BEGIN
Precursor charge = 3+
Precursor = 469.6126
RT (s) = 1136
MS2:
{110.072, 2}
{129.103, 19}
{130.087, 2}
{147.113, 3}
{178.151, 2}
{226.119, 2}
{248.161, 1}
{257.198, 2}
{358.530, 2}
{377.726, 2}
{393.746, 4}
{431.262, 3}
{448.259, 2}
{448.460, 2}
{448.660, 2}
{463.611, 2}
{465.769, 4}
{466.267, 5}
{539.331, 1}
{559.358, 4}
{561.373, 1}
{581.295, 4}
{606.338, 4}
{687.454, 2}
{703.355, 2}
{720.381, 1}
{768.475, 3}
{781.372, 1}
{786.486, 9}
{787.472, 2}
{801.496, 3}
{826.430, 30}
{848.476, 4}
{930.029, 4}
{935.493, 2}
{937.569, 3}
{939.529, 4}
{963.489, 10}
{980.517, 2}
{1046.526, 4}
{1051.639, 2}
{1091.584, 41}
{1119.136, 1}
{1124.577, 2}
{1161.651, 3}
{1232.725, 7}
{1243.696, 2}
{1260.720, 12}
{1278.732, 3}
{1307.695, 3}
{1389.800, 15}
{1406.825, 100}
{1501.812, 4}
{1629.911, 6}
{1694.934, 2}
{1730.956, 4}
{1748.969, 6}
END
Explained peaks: y1 +K = 147.113, y4 +GQV = 431.262, y5 +K = 559.358, y6 +K = 687.454, y7 +N = 801.496, b5 = 606.338, b6 +N = 720.381, b7 +K = 848.476, b10 +KGQ = 1161.651, b11 +V = 1260.720, y1-H2O = 129.103, y1-NH3 = 130.087, y11-H2O = 1232.725, b6-NH3 = 703.355, b11-NH3 = 1243.696, p-H2O^3 = 463.611, p = 1406.825
First choice: RAYSKNKKGQVK
Assignment confidence: 0.90
Chemical formula: C61H107N21O17
Precursor error: +0.4 ppm
Matched intensity: 46%
Bonds covered: 6 of 11
Protein: Survival of motor neuron-related-splicing factor 30 (SMNDC1, O75940)
Position in protein: 184-195
Species: Homo sapiens
Observed mass: 1405.816 Da

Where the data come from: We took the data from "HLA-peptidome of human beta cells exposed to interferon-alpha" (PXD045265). Material from Homo sapiens was analysed. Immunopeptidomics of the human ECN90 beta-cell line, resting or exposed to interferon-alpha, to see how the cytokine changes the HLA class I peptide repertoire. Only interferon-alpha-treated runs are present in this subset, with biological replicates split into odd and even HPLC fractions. Conditions of this sample: strain: ECN90 beta-cell line; material: pancreatic beta cells; treatment: interferon-alpha; fraction: even HPLC fractions pool. Measurement was carried out with no protease digestion. Acquired on Q Exactive HF.